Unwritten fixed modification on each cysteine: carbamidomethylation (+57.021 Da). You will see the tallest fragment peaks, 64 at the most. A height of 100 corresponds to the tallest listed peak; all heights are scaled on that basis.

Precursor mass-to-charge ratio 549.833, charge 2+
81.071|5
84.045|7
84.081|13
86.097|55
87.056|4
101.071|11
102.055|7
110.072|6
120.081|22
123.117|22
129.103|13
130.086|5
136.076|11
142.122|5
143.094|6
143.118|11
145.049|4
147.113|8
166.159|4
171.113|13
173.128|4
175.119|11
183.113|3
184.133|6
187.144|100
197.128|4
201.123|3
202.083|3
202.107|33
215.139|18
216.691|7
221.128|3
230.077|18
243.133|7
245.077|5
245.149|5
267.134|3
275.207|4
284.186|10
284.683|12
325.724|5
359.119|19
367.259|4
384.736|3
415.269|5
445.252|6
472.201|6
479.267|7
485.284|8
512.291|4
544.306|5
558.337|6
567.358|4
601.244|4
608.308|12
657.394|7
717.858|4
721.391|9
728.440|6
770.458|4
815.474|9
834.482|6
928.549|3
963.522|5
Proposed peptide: VALSGLLAAQR, more likely than not, 80%
Peak annotations: 175.119 is y1 | 445.252 is y4 | 558.337 is y5 | 728.440 is y7 | 815.474 is y8 | 171.113 is b2 | 143.118 is a2 | 84.045 is immonium Q-NH3 | 86.097 is immonium L/I | 101.071 is immonium Q

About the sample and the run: Biological source: Mus musculus. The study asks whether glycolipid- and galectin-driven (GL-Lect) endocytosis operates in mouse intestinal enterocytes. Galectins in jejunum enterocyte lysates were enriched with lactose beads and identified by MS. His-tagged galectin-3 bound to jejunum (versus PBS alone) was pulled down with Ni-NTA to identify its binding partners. Sample details: strain: C57BL/6; material: jejunum enterocytes. Proteolysis was carried out with trypsin. Note that fragmentation was by HCD.